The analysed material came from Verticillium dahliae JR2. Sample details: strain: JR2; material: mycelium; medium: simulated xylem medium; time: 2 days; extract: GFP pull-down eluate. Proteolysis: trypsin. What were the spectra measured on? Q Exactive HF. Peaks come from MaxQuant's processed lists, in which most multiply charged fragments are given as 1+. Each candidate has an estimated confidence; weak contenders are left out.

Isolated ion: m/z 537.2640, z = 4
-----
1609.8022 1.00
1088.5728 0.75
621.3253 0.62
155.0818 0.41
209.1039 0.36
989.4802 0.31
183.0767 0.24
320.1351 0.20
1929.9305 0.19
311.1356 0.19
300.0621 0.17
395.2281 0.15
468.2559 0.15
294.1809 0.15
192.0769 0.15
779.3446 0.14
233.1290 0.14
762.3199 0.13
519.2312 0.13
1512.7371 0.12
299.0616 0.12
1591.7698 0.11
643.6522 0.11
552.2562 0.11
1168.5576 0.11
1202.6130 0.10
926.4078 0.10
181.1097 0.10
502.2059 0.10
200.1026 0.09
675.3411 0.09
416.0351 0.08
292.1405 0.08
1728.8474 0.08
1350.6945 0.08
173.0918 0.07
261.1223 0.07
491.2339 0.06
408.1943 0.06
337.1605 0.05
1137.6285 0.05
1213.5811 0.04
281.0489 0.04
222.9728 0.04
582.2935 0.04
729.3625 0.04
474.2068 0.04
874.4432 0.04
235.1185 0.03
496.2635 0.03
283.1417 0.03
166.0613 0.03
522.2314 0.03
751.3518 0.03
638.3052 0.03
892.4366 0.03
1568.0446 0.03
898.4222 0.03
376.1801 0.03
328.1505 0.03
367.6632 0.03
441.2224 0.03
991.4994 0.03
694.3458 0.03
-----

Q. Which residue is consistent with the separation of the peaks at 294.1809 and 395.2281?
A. The spacing of 101.0472 matches threonine (T), whose residue mass is 101.0477.

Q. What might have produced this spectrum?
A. EAQAHPYFNPVRDPETFK - 99%

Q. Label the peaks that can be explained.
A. [(173.0918, "a2"), (181.1097, "internal-AH-CO"), (183.0767, "b2-H2O"), (200.1026, "internal-AQ"), (209.1039, "internal-AH"), (233.1290, "internal-PY-CO"), (235.1185, "internal-HP"), (261.1223, "internal-PY"), (294.1809, "y2"), (311.1356, "b3-H2O"), (328.1505, "internal-PET"), (337.1605, "internal-QAH"), (395.2281, "y3"), (408.1943, "internal-PYF"), (468.2559, "internal-PVRD"), (496.2635, "y8^2+"), (519.2312, "b5-H2O"), (522.2314, "internal-PYFN"), (621.3253, "y5"), (675.3411, "y11^2+"), (694.3458, "internal-PVRDPE"), (779.3446, "b7-H2O"), (874.4432, "y7-H2O"), (926.4078, "b8-H2O"), (1088.5728, "y9"), (1202.6130, "y10"), (1512.7371, "y12"), (1591.7698, "y13-H2O"), (1609.8022, "y13"), (1728.8474, "y14-H2O")]

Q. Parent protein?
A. Casein kinase II subunit alpha (BJF96_g4369, A0A2J8C5T4), residues 310 to 327.

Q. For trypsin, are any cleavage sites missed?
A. 1 in total, after R12.

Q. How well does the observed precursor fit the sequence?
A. The error is -0.5 ppm, given a calculated m/z of 537.2643.